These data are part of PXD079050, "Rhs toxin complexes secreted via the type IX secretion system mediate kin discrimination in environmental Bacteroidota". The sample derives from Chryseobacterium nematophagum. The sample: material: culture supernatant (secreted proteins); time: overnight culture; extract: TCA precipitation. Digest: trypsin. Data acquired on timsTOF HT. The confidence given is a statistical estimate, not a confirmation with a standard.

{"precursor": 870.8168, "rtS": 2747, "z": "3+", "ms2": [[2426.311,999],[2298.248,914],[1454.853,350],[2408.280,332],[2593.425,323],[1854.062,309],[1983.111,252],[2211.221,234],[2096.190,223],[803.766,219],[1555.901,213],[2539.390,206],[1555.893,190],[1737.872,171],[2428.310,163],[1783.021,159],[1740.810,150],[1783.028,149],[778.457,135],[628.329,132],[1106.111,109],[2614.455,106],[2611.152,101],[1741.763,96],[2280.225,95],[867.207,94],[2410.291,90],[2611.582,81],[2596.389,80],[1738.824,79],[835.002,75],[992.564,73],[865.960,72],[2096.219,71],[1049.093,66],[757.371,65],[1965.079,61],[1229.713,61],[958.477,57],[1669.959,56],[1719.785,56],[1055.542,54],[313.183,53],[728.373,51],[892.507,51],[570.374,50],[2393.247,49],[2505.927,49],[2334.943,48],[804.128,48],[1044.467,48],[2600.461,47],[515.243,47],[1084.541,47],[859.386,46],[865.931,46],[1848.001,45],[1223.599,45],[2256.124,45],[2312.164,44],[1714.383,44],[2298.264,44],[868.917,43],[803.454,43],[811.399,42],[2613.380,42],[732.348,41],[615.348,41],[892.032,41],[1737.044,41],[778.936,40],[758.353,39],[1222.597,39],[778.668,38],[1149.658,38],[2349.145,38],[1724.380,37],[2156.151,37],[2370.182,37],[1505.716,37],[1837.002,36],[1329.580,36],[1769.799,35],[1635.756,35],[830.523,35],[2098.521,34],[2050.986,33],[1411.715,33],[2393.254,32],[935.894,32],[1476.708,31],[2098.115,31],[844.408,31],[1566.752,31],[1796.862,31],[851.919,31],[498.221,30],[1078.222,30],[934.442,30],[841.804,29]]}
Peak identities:
| m/z | ion |
|---|---|
| 570.374 | y5 |
| 830.523 | y7 +FL |
| 1229.713 | y11 |
| 615.348 | y11++ |
| 1454.853 | y13 +PK |
| 1555.893 | y14 +T |
| 778.457 | y14++ |
| 835.002 | y15++ +L |
| 1783.021 | y16 +N |
| 892.032 | y16++ |
| 1854.062 | y17 +A |
| 1983.111 | y18 +E |
| 2096.190 | y19 +L |
| 2211.221 | y20 +D |
| 1106.111 | y20++ |
| 2298.248 | y21 +S |
| 2426.311 | y22 +Q |
| 2539.390 | y23 +L |
| 313.183 | b3 +ALQ |
| 515.243 | b5 +SD |
| 628.329 | b6 +L |
| 757.371 | b7 +E |
| 1055.542 | b10 +ANL |
| 2098.115 | b20 |
| 1837.002 | y17-NH3 |
| 1965.079 | y18-H2O |
| 2280.225 | y21-H2O |
| 2408.280 | y22-H2O |
| 498.221 | b5-NH3 |
| 811.399 | b8-NH3 |
Putative IDs:
  ALQSDLEANLTPKPNSTFLGLRPK, probability 99%
Mods: none
Precursor mass error: +4.2 ppm
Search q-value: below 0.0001
Measured neutral mass: 2609.429 Da
Residues whose order the peaks leave open: P12-K13, P14-T17, F18-L19, L21-K24